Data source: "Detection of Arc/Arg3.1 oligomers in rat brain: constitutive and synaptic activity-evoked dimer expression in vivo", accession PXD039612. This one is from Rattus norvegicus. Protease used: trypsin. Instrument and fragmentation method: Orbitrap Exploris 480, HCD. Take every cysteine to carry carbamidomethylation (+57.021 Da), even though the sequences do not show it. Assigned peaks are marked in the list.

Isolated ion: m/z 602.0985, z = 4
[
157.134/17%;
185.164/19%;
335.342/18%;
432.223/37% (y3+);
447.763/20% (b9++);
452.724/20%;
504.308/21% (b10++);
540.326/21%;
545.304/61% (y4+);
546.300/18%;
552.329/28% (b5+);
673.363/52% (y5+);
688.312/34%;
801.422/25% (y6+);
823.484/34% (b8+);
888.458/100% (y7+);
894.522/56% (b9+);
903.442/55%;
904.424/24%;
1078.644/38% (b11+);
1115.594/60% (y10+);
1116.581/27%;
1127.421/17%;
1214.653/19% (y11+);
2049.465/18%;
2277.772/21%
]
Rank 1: GRLPQLSAAIALVGGISQQLQER [99%]
Theoretical neutral mass: 2404.3550 Da
Mass error: +4.1 ppm
Explained intensity: 64%
Bonds covered: 12 of 22
Protein match: Tripartite motif-containing protein 3 (Trim3, O70277)
Organism: Rattus norvegicus
Observed mass: 2404.365 Da
Residues whose order the peaks leave open: G1-Q5, L6-A8, G14-I16, Q21-R23